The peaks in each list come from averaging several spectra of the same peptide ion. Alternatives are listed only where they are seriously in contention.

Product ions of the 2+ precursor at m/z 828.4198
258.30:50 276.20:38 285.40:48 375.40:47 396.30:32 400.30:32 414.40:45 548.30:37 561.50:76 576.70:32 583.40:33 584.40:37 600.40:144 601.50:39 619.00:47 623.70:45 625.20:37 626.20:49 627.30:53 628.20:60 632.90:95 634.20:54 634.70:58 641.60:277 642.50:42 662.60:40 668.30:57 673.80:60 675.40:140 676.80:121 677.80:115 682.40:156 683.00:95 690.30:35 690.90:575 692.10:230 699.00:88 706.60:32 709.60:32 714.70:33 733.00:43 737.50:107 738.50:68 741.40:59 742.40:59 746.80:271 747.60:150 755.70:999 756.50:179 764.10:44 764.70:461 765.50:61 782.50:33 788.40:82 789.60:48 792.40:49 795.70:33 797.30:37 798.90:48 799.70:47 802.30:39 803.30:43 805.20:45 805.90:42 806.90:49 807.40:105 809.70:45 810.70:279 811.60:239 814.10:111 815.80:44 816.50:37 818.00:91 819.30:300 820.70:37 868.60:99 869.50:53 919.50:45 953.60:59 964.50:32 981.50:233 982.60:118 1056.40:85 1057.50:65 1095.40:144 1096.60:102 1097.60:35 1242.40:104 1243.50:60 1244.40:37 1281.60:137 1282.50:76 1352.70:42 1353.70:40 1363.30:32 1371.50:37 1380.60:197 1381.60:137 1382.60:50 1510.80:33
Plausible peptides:
#1 RKEGEHMINWVEK [99%]
Chemical formula: C72H114N22O21S
Matched intensity: 49%
Order not shown by the fragments: R1-K2, G4-E5
Fragment matches: 755.70 = b12++, 690.90 = b11++, 819.30 = precursor-H2O++, 641.60 = b10++, 981.50 = b8, 1380.60 = b11, 1095.40 = b9, 600.40 = b5, 675.40 = y5, 1281.60 = b10, 1381.60 = b11 isotope, 982.60 = b8 isotope, 737.50 = b6, 1242.40 = y10, 1096.60 = b9 isotope, 868.60 = b7, 1056.40 = y8, 788.40 = y6, 1282.50 = b10 isotope, 561.50 = y4, 1057.50 = y8 isotope, 1243.50 = y10 isotope, 869.50 = b7 isotope, 285.40 = b2, 789.60 = y6 isotope, 375.40 = y3, 414.40 = b3, 919.50 = y7, 1352.70 = a11, 601.50 = b5 isotope, 276.20 = y2, 1371.50 = y11, 583.40 = b5-NH3, 964.50 = b8-NH3, 396.30 = b3-H2O

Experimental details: The material is from Rattus norvegicus. Fragmentation technique: CID. Fragment tolerance: 0.5 m/z.